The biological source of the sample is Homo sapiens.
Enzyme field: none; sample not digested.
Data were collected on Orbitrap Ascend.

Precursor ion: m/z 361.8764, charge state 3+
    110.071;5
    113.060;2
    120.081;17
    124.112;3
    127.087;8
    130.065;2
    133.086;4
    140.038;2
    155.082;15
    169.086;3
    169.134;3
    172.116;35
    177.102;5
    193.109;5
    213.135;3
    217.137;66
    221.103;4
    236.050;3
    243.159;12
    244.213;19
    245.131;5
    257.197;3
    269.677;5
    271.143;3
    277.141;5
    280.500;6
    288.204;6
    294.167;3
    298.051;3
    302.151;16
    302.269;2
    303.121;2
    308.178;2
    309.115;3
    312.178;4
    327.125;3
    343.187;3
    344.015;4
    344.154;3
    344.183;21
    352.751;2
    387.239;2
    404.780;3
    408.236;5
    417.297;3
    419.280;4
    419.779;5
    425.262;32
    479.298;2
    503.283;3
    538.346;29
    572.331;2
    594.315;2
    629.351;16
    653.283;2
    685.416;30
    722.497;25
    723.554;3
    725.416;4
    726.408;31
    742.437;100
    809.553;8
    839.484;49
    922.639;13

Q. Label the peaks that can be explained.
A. 110.071 is imm(H), 120.081 is imm(F), 127.087 is internal-PG-CO, 155.082 is internal-PG, 213.135 is y_3^2, 217.137 is a_2, 245.131 is b_2, 269.677 is y_4^2, 280.500 is y_7^3, 288.204 is y_2, 294.167 is internal-HR, 302.151 is internal-PGF, 408.236 is y_3-NH3, 425.262 is y_3, 538.346 is y_4, 685.416 is y_5, 725.416 is y_6-NH3, 742.437 is y_6, 839.484 is y_7

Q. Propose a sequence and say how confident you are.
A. MLPGFLHRL
Assignment confidence: 99%